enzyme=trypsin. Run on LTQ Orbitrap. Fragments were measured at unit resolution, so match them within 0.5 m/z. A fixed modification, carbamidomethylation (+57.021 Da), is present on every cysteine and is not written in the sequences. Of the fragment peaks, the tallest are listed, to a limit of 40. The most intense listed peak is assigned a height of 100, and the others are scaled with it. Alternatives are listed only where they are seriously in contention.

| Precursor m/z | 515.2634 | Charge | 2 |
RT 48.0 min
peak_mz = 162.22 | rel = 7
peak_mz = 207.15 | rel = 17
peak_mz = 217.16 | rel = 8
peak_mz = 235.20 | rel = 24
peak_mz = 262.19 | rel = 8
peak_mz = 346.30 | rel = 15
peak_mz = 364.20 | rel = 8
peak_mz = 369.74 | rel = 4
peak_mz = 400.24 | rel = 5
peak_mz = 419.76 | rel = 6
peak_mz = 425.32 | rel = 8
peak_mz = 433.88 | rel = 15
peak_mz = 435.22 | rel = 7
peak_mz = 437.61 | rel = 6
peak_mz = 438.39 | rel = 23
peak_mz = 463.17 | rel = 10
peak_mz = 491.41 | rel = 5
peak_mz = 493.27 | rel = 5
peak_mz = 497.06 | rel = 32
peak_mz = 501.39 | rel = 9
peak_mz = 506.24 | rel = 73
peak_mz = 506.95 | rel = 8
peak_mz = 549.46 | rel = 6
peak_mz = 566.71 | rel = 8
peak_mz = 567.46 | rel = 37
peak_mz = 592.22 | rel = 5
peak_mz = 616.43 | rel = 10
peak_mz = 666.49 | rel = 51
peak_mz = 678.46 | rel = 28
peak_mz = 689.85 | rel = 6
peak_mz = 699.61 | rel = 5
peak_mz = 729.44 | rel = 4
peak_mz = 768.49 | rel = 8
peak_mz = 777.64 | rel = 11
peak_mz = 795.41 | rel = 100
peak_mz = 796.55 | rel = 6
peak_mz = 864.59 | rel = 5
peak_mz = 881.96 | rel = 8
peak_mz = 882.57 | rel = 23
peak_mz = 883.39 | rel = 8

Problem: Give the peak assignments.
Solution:
- y4, 438.39
- y5 +E, 567.46
- y6 +V, 666.49
- y7 +E, 795.41
- y8 +S, 882.57
- b2 +FS, 235.20
- b3 +E, 364.20
- b4 +V, 463.17
- b5 +E, 592.22
- y5-H2O, 549.46
- y8-H2O, 864.59
- b2-H2O, 217.16
- b3-H2O, 346.30
- a2, 207.15
- a4, 435.22
- parent-H2O^2, 506.24
- y7 M+1, 796.55
- y8 M+1, 883.39

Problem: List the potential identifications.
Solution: FSEVEGLDK[+6.0201] 99%

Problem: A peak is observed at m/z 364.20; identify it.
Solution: m/z 364.20 is b3: the first 3 residues (FSE), charge 1+.

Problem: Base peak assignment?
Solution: Identity of m/z 795.41: y7 - the last 7 residues (EVEGLDK), charge 1+.